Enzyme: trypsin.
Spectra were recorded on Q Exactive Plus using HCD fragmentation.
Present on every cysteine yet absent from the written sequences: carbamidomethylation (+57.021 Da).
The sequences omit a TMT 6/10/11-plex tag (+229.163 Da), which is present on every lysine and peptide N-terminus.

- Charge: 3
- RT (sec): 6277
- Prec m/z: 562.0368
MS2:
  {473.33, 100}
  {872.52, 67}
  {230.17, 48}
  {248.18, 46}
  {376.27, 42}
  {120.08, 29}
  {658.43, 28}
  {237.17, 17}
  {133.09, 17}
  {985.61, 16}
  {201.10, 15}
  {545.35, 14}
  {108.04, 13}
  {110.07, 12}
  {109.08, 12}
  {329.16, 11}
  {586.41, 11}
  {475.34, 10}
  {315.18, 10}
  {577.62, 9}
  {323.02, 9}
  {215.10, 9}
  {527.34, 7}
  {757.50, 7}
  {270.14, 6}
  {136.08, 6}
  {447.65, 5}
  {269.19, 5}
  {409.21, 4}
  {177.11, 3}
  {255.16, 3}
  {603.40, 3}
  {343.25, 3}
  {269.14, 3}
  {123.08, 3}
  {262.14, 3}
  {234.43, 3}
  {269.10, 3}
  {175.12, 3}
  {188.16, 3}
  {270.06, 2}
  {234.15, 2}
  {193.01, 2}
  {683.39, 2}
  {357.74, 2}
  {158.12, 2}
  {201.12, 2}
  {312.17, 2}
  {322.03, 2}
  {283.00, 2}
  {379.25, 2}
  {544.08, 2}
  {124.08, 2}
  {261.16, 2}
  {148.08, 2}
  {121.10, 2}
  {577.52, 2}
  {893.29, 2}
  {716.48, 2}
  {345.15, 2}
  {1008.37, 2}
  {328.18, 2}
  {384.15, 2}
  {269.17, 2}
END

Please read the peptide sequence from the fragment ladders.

The uncharged mass of the precursor at m/z 562.0368 (3+) is 1683.089 Da.

We read the y series from the C-terminus, starting from water plus a proton (19.018):
y1 376.27: +357.25 = K(+229.16)
y2 473.33: +97.06 = P
y3 586.41: +113.08 = L/I
Last y ion to whole peptide (MH+): 1097.69 = an unassigned stretch

The b ions, taken from the N-terminus, build up from a proton (1.007):
b1 343.25: +342.24 = L/I with the terminal +229.16
b3 545.35: +202.10 = perhaps T + T
b4 658.43: +113.08 = L/I
b5 757.50: +99.07 = V
b6 872.52: +115.02 = D
b7 985.61: +113.09 = L/I

The complement of y 586.41 lies 113.08 from b 985.61: L/I

That gives L<gap 202.10>LVDLLLPK; these steps do not settle the rest. L is written for L/I.

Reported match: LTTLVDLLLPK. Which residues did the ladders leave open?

202.10 = TT (calculated 202.095)
Peptide mass: 1683.095 Da (calculated).

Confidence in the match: 99%
What each peak is: 215.10 -> int(VD), 230.17 -> cleaved tag, 237.17 -> y2(2+), 328.18 -> int(LVD), 343.25 -> b1, 376.27 -> y1, 473.33 -> y2, 527.34 -> b3-18, 545.35 -> b3, 586.41 -> y3, 658.43 -> b4, 757.50 -> b5, 872.52 -> b6, 985.61 -> b7